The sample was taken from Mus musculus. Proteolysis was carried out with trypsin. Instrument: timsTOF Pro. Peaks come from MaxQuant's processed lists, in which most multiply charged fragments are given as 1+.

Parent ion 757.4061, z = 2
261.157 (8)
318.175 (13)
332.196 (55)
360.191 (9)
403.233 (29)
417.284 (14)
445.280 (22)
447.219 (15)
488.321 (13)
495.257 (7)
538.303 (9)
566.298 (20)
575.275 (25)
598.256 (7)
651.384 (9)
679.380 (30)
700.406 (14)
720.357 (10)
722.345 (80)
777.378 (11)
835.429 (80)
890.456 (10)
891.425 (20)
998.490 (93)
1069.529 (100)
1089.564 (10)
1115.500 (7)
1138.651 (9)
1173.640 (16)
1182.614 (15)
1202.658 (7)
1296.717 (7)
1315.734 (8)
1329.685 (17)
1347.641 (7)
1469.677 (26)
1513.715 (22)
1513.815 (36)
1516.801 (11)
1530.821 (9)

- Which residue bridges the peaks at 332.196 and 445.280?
  gap=113.084; residue=leucine or isoleucine (L/I); residue mass=113.084

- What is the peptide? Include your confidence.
  IAFLAYLFQEGNK
Reliability: confident, 99%

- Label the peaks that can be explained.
  261.157 → y(2)
318.175 → y(3)
447.219 → y(4)
575.275 → y(5)
722.345 → y(6)
835.429 → y(7)
998.490 → y(8)
1069.529 → y(9)
1182.614 → y(10)
1329.685 → y(11)
332.196 → b(3)
445.280 → b(4)
679.380 → b(6)
417.284 → a(4)
651.384 → a(6)
403.233 → int. AFLA
495.257 → int. FLAY